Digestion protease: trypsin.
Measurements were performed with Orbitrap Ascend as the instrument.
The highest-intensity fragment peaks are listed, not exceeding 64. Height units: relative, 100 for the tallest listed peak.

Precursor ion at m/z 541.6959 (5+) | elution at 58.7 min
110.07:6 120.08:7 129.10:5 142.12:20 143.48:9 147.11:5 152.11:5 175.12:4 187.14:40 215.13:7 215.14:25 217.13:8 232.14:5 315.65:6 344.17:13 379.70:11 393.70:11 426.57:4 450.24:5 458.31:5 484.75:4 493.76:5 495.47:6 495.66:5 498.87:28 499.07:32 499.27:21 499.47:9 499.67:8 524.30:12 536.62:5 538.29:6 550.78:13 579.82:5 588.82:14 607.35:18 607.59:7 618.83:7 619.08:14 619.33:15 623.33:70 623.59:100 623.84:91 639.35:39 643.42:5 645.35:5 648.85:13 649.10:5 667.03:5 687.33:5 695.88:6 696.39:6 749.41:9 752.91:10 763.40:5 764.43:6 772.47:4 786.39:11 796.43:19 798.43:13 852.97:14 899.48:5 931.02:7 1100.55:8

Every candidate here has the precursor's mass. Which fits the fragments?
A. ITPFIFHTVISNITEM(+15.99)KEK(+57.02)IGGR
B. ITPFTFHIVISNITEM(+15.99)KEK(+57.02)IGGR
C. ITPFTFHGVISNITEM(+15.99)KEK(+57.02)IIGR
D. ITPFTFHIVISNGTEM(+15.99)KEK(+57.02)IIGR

Final answer: C, ITPFTFHGVISNITEM(+15.99)KEK(+57.02)IIGR.

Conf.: highly likely
Fragment matches:
110.07  imm. H
120.08  imm. F
175.12  y1
187.14  a2
215.14  b2
232.14  y2
426.57  y10 3+
458.31  y4
498.87  y21 5+
499.07  y21 5+ isotope
499.27  y21 5+ 2nd isotope
499.47  y21 5+ 3rd isotope
524.30  y8 2+
538.29  p-NH3 5+
579.82  y9-H2O 2+
588.82  y9 2+
607.35  y10-CH4SO 2+
639.35  y10 2+
643.42  y5
648.85  b12-H2O 2+
687.33  PFTFHG internal
695.88  y11 2+
696.39  y11 2+ isotope
749.41  y19 3+
752.91  y12 2+
764.43  y13-CH4SO 2+
772.47  y6
796.43  y13 2+
798.43  y20 3+
852.97  y14 2+
931.02  y16 2+